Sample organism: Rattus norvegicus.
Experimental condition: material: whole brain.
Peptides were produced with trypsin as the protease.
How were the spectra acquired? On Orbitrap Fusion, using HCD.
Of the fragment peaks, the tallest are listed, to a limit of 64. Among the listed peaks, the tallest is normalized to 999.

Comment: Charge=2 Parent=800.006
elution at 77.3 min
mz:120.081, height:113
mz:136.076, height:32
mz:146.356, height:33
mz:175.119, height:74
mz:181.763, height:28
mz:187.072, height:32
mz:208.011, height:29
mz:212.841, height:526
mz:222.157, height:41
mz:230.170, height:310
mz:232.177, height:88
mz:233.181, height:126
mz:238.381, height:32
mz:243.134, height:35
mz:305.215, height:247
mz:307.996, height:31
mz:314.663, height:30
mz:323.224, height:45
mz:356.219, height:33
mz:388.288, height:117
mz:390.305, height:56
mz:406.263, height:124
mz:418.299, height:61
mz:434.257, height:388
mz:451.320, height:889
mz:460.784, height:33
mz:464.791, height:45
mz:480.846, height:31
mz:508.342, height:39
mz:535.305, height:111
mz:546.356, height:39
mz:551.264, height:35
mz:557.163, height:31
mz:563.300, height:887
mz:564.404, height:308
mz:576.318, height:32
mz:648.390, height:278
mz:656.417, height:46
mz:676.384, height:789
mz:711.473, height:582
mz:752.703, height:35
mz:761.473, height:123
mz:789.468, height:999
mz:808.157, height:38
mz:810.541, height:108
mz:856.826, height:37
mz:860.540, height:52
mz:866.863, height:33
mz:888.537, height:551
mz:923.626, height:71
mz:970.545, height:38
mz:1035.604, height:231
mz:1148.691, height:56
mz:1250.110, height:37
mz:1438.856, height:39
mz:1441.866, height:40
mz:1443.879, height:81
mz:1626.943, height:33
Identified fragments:
b4+: 789.468
y1+: 451.320
b2+: 563.300
b3+: 676.384
y3+: 711.473
b5+: 888.537
b1+: 434.257
y2+: 564.404
a3+: 648.390
intact tag: 305.215
b6+: 1035.604
a1+: 406.263
a4+: 761.473
imm(F): 120.081
a2+: 535.305
y4+: 810.541
y5+: 923.626
b7+: 1148.691
a5+: 860.540
int EI: 243.134
int EIL: 356.219
Likeliest peptide: (+304.21)-EEILVFIK(+304.21)
Match confidence: almost certain
Also possible: none
Modified residues: a TMTpro tag on the N-terminus and a TMTpro tag on K8 | Chemical formula: C64[13C]14H129N11[15N]4O19 | Cleavages seen: 7 of 7 | Source protein: Geranylgeranyl transferase type-2 subunit beta (Rabggtb, Q08603) | Location: 69-76 | Organism: Rattus norvegicus | Observed mass: 1597.997 Da | Stretches of unproven order: none